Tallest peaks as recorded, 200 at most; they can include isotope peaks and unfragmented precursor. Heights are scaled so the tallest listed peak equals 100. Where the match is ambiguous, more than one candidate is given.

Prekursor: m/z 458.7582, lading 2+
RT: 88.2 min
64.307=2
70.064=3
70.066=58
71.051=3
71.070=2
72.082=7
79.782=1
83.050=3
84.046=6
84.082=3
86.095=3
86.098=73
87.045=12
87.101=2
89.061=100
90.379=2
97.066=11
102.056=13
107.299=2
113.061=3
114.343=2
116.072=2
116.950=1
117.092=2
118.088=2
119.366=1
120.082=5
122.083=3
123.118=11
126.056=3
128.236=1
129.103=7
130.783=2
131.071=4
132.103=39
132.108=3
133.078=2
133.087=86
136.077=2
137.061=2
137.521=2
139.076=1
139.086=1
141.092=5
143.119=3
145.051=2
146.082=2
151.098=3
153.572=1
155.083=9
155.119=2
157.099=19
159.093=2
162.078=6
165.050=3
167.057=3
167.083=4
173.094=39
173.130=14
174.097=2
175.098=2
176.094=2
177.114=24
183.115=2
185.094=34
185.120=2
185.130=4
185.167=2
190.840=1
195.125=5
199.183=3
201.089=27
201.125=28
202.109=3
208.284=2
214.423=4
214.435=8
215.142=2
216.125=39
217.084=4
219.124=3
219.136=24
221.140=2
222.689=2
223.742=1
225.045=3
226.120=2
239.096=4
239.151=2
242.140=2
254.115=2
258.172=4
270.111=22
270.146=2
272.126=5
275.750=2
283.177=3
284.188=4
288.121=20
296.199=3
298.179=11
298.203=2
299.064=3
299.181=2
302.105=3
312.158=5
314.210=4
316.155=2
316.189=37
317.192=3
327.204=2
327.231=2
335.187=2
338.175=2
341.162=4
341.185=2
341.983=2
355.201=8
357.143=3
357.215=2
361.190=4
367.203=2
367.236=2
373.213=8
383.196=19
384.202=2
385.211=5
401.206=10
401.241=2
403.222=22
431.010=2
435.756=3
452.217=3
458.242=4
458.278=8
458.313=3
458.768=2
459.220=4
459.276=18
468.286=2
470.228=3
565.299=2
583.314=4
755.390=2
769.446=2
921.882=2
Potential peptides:
1. AESIISPSL (99%)
Modifications: none | Chemical formula: C40H69N9O15 | Theoretical neutral mass: 915.4913 Da | Backbone bonds with an ion: 7 of 8 | Order not fixed by the main ion series: A1-E2
Assigned peaks: 70.064 = imm P, 84.046 = imm E-H2O, 86.098 = imm L/I, 87.101 = imm L/I isotope, 102.056 = imm E, 132.103 = y1, 173.094 = a2, 174.097 = a2 isotope, 201.089 = b2, 201.125 = y2-H2O, 219.136 = y2, 254.115 = internal SPS-H2O, 270.111 = b3-H2O, 272.126 = internal SPS, 288.121 = b3, 296.199 = internal SII-H2O, 298.179 = y3-H2O, 299.181 = y3-H2O isotope, 314.210 = internal SII, 316.189 = y3, 317.192 = y3 isotope, 373.213 = a4, 383.196 = b4-H2O, 384.202 = b4-H2O isotope, 385.211 = y4-H2O, 401.206 = b4, 401.241 = internal SIIS, 403.222 = y4, 583.314 = b6-H2O

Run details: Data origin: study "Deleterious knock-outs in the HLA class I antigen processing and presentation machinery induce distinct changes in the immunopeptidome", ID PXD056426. Source organism: Homo sapiens. Sample conditions: strain: HAP1; material: cultured cells; extract: HLA class I immunopeptides (W6/32 immunoprecipitation). A protease was not used on the sample before the peptides were measured. Instrument = Q Exactive HF; fragmentation = HCD.